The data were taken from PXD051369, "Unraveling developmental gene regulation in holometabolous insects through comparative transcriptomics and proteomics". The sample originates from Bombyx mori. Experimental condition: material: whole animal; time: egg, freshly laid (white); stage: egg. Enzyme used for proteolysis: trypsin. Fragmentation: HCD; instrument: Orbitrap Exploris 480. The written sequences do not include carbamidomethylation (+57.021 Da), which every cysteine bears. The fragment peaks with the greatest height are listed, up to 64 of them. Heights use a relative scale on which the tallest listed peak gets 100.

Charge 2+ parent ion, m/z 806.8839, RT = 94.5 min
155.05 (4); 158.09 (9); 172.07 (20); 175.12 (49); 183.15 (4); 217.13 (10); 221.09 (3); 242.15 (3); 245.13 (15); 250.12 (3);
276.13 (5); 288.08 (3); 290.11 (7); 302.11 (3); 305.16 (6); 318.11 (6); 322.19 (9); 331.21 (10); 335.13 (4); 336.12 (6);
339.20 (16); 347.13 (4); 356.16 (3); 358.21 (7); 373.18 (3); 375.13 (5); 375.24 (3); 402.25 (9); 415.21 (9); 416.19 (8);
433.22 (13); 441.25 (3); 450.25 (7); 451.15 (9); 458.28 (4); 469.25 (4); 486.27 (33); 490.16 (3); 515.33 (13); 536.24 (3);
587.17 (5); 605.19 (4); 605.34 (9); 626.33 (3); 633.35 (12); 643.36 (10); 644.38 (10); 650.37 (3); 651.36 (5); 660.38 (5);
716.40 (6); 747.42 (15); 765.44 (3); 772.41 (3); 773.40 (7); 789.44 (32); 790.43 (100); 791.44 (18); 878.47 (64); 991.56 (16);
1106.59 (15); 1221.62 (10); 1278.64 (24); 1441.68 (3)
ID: GNYGDDISFELAGVR, 0.99
Monoisotopic mass: 1611.7529 Da; Cleavages seen: 12 of 14; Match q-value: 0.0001; Precursor neutral mass: 1611.753 Da; Residues the ladder does not order: G1-N2, G13-V14
What each peak is: 175.12: y1, 331.21: y3, 402.25: y4, 515.33: y5, 644.38: y6, 791.44: y7, 878.47: y8, 991.56: y9, 1106.59: y10, 1221.62: y11, 1278.64: y12, 172.07: b2, 335.13: b3, 158.09: y1-NH3, 155.05: b2-NH3, 318.11: b3-NH3, 375.13: b4-NH3, 490.16: b5-NH3, 605.19: b6-NH3, 221.09: internal YG, 242.15: internal LAG, 288.08: internal GDD, 336.12: internal YGD, 451.15: internal YGDD